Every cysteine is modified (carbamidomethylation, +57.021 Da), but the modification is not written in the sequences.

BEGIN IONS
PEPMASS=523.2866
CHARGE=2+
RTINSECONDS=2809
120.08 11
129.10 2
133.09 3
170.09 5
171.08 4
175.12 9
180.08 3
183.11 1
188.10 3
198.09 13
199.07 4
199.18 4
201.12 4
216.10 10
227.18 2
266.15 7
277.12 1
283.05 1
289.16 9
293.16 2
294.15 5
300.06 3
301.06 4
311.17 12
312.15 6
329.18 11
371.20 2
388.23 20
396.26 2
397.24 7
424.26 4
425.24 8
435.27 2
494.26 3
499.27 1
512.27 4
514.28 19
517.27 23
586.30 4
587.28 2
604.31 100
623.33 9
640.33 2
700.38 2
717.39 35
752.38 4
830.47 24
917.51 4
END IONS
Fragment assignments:
604.31 → y5
717.39 → y6
830.47 → y7
517.27 → y4
388.23 → y3
514.28 → precursor-H2O++
198.09 → b2-H2O
311.17 → b3-H2O
329.18 → b3
216.10 → b2
289.16 → y2
175.12 → y1
425.24 → b4-NH3
312.15 → b3-NH3
294.15 → y5-NH3++
917.51 → y8
424.26 → b4-H2O
586.30 → y5-H2O
199.18 → internal LL-CO
201.12 → internal SL
199.07 → b2-NH3
512.27 → b5-NH3
188.10 → a2
640.33 → b6-H2O
371.20 → y3-NH3
587.28 → y5-NH3
227.18 → internal LL
183.11 → internal SL-H2O
499.27 → y4-H2O
Best match: QSLLSEVNR, probability 99%
Formula: C43H76N14O16 | Precursor error: +2.2 ppm | Backbone bonds with an ion: 8 of 8 | Source protein: Serpin B8 (SERPINB8, P50452) | Position in protein: 71-79 | Taxon: Homo sapiens | Observed mass: 1044.559 Da | Order taken from the database: none

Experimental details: The material is from Homo sapiens. Fragmentation used: HCD.